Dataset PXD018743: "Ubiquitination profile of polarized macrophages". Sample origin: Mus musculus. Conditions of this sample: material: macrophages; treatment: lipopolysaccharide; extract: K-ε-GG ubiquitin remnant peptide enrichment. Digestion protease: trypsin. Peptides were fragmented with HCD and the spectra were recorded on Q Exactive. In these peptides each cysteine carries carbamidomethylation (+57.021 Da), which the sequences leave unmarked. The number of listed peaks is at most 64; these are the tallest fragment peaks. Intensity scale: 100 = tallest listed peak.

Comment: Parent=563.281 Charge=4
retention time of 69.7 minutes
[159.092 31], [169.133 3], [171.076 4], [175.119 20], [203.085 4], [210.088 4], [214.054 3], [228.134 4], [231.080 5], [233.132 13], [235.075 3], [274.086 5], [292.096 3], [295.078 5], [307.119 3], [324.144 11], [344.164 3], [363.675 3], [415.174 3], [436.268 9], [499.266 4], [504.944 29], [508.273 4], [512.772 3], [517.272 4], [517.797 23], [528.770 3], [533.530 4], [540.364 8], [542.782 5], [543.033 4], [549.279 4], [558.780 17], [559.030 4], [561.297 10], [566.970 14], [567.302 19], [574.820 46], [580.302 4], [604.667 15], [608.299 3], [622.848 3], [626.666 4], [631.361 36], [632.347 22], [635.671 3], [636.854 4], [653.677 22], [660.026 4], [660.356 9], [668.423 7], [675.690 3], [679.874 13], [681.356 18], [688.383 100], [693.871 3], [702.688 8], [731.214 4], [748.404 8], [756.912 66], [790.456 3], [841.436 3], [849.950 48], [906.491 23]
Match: GSM[Oxidation]M[Oxidation]LWHNLNYWQLLRR 0.99
Molecular formula: C101H152N30O25S2 | Share of listed intensity explained: 77% | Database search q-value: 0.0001 | Neutral mass: 2249.095 Da | Order taken from the database: G1-S2, W12-R16
Assigned peaks:
W immonium	159.09
y1	175.12
internal NL	228.13
internal SM[Oxidation]	235.08
b3-H2O	274.09
b3	292.10
internal M[Oxidation]M[Oxidation]	295.08
internal WH	324.14
y6^2+	436.27
y11^3+	504.94
y7^2+	517.80
y4-NH3	540.36
precursor-H2O^4+	558.78
precursor-NH3^4+	559.03
y12^3+	566.97
y12^3+ isotope	567.30
y8^2+	574.82
y13^3+	604.67
y9-NH3^2+	622.85
y9^2+	631.36
y14^3+	653.68
y5-NH3	668.42
y10-NH3^2+	679.87
y10^2+	688.38
y15^3+	702.69
y11-NH3^2+	748.40
y11^2+	756.91
y12-NH3^2+	841.44
y12^2+	849.95
y13^2+	906.49